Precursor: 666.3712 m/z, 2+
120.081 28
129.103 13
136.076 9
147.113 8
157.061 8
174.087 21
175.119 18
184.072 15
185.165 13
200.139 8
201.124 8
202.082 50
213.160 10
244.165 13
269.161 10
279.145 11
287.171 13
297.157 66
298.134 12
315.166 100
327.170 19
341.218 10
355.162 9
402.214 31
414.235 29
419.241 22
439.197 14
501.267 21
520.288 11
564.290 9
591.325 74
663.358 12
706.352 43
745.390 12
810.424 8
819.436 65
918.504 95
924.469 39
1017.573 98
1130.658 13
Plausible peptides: {"NSIVVIDATPFR": "high, 99%"}
Modified residues: none | Molecular formula: C60H98N16O18 | Monoisotopic mass: 1330.7245 Da | Intensity explained: 77% | Protein: Small ribosomal subunit protein eS8 (RpS8, Q8MLY8) | Location: 99-110 | Species: Drosophila melanogaster | Order not fixed by the main ion series: N1-S2, P10-F11
Ions assigned:
b3 315.166
y9 1017.573
y8 918.504
y5 591.325
b3-H2O 297.157
y7 819.436
b2 202.082
y6 706.352
y3-NH3 402.214
b4 414.235
Imm-F 120.081
y3 419.241
a2 174.087
y1 175.119
b2-H2O 184.072
y10 1130.658
a3 287.171
IV-CO internal 185.165
y4 520.288
IV internal 213.160
SI internal 201.124

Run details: The sample is from Drosophila melanogaster. Ovaries from about 100 w1118 flies lysed in RIPA buffer, Nxf3 immunoprecipitated with an antibody on protein A/G magnetic beads, trypsin-digested on beads, analysed on a Q Exactive HF and searched with SequestHT in Proteome Discoverer 2.2. Sample details: strain: w1118; material: ovary; genotype: wild type (control); time: 3-5 days old; treatment: Nxf3 immunoprecipitation; extract: anti-Nxf3 immunoprecipitate, on-bead trypsin digest. Digestion was done with trypsin. The measurements used Q Exactive HF as the mass spectrometer and HCD for fragmentation.